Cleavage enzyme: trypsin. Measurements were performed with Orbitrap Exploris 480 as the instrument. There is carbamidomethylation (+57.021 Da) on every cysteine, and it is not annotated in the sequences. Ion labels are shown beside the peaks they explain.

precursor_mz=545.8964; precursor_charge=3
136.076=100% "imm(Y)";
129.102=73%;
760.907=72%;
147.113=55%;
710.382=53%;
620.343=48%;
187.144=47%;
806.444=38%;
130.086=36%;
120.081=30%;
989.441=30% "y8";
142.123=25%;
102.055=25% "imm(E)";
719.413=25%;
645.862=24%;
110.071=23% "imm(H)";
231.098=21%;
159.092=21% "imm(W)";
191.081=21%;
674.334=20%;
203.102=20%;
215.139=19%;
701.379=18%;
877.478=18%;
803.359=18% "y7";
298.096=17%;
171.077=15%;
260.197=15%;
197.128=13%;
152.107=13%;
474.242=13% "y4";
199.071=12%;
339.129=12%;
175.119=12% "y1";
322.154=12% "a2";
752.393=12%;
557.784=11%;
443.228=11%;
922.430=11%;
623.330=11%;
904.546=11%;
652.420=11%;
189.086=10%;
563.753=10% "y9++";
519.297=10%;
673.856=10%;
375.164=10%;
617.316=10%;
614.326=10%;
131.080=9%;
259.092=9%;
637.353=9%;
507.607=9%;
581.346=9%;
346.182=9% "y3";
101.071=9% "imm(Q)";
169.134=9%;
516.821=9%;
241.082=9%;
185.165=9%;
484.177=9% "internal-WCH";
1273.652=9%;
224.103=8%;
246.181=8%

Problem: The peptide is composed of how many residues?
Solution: The peptide has 12 residues.

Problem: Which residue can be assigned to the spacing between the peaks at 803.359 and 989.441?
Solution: The interval measures 186.082 and matches tryptophan (W), residue mass 186.079.

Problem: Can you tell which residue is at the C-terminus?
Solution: It is arginine (R).

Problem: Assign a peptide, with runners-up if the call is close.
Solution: YWCHWEEAQNGR
Probability: 99%